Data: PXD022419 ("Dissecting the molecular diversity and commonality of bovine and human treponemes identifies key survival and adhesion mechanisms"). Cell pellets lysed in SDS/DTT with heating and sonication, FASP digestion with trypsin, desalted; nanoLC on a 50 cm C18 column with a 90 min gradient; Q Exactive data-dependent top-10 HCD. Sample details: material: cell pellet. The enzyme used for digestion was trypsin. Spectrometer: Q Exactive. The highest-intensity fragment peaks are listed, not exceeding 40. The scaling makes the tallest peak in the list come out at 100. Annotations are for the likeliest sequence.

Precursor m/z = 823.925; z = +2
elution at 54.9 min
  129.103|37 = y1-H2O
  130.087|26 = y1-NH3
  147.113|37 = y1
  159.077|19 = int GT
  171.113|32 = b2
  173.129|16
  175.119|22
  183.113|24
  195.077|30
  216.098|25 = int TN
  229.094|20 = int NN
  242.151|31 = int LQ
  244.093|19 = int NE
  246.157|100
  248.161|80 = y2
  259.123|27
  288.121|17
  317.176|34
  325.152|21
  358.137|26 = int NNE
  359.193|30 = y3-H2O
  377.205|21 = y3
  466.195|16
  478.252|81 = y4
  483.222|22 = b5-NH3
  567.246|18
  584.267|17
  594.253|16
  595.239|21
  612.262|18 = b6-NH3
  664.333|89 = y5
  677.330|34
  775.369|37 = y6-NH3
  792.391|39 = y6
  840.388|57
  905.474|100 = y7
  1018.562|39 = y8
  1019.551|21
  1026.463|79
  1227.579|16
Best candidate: IGTNNEILQWTETK (99%)
PTMs: none | Share of listed intensity explained: 59% | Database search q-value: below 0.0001 | Protein: Outer membrane lipoprotein BamD-like domain-containing protein (HMPREF9195_01502, A0AA87TG43) | Location: 304-317 | Stretches of unproven order: I1-G2, T3-E6